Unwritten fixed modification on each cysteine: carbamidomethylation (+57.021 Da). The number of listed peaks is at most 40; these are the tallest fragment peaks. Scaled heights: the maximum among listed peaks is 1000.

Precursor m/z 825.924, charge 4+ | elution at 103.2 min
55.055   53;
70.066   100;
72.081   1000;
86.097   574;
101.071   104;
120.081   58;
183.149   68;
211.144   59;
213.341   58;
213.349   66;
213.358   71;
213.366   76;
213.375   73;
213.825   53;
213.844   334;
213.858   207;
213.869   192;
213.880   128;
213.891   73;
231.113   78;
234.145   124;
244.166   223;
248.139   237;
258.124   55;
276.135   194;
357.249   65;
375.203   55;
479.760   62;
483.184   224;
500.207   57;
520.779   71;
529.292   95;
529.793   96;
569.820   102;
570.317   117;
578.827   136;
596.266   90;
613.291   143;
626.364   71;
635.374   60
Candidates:
1. QFVTRPTQVVLPLSPNHGIFGNDGLYSESK: 0.75
Assigned peaks:
| m/z | ion |
|---|---|
| 70.066 | imm(P) |
| 72.081 | imm(V) |
| 86.097 | imm(L/I) |
| 101.071 | a1 |
| 120.081 | imm(F) |
| 183.149 | int LP-CO |
| 211.144 | int LP |
| 234.145 | y2 |
| 248.139 | a2 |
| 258.124 | b2-H2O |
| 276.135 | b2 |
| 375.203 | b3 |
| 479.760 | b8^2+ |
| 520.779 | b9-NH3^2+ |
| 529.292 | b9^2+ |
| 529.793 | b9^2+ isotope |
| 569.820 | b10-H2O^2+ |
| 570.317 | b10-NH3^2+ |
| 578.827 | b10^2+ |
| 596.266 | y5-NH3 |
| 613.291 | y5 |
| 626.364 | b11-H2O^2+ |
| 635.374 | b11^2+ |

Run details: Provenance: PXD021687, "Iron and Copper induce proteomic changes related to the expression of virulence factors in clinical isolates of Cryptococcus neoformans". Sample source (organism): Cryptococcus neoformans VNI. The sample: strain: clinical isolate 2807 (VNI); material: cytoplasmic protein extract of yeast cells; medium: minimal medium. The peptides come from proteins digested with trypsin. Recorded on Q Exactive HF.